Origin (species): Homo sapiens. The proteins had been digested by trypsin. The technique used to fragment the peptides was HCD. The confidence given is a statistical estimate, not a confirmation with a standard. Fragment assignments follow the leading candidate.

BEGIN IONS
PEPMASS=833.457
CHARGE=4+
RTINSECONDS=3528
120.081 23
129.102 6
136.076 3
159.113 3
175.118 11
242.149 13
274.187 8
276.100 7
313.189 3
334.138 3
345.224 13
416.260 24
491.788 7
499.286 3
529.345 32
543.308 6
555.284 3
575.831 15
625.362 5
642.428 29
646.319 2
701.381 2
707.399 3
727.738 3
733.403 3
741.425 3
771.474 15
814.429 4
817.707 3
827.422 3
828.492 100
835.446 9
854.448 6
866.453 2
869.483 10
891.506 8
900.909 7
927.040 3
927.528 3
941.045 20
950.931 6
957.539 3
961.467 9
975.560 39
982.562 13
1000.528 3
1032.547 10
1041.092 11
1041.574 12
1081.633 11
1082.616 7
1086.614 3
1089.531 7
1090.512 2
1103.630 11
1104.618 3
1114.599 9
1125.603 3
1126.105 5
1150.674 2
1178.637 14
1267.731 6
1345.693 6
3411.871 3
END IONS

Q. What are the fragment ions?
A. 120.08 is imm. F, 175.12 is y1, 242.15 is b2, 274.19 is y2, 276.10 is int. M(+15.99)Q, 313.19 is b3, 334.14 is int. FGE, 345.22 is y3, 416.26 is y4, 491.79 is b9^2+, 529.35 is y5, 543.31 is y10-H2O^2+, 555.28 is b5, 575.83 is b11-H2O^2+, 625.36 is b12-H2O^2+, 642.43 is y6, 733.40 is b14-H2O^2+, 771.47 is y7, 828.49 is y8, 866.45 is y16-NH3^2+, 869.48 is b8, 891.51 is b17^2+, 941.05 is b18^2+, 957.54 is y9-H2O, 975.56 is y9, 982.56 is b9, 1032.55 is y19^2+, 1041.09 is b20^2+, 1081.63 is b10, 1103.63 is y10, 1114.60 is b21^2+, 1125.60 is y21^2+, 1126.11 is y21^2+ iso1, 1178.64 is b22^2+, 1267.73 is b12

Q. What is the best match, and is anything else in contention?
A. LQANQKSVLVSVSEVKAVAEM(+15.99)QFGELLAAVR, firm